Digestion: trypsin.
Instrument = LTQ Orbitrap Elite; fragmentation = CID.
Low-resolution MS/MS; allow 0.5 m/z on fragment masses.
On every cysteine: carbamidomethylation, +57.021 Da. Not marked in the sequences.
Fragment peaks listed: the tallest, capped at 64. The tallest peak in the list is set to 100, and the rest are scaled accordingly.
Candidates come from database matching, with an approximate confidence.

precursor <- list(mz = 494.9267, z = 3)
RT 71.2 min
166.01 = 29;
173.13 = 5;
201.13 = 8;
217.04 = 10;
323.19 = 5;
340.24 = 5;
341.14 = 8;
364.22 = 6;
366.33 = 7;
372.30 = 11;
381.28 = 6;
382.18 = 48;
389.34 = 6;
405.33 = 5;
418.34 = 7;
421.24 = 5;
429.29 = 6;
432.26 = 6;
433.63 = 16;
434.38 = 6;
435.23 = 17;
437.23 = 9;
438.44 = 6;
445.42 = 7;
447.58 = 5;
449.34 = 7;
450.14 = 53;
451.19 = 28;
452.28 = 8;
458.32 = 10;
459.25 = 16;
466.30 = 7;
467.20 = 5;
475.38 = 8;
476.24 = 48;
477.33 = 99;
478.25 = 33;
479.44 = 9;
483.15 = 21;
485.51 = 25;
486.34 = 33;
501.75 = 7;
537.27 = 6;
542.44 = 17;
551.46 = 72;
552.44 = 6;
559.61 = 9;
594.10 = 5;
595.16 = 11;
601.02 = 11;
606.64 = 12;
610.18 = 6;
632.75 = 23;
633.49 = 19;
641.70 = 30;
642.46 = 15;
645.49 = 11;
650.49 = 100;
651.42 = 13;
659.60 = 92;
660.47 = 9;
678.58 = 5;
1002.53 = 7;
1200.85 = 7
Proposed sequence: SLSTEATAKIVSEF
Confidence in the match: firm, 99%
PTMs: none
Formula: C65H107N15O24
Theoretical neutral mass: 1481.7613 Da
Share of listed intensity explained: 42%
Peptide ends: one end was not made by the enzyme
Residues the ladder does not order: S1-L2, S3-T4, A6-A8
Peak labels: y1+ 166.01; a2+ 173.13; b2+ 201.13; y3-H2O+ 364.22; b8-H2O++ 372.30; b8++ 381.28; y3+ 382.18; b4+ 389.34; b9++ 445.42; y9++ 483.15; b10++ 501.75; b11-H2O++ 542.44; b11++ 551.46; b12++ 595.16; y12++ 641.70; b13-H2O++ 650.49; b13++ 659.60; b10+ 1002.53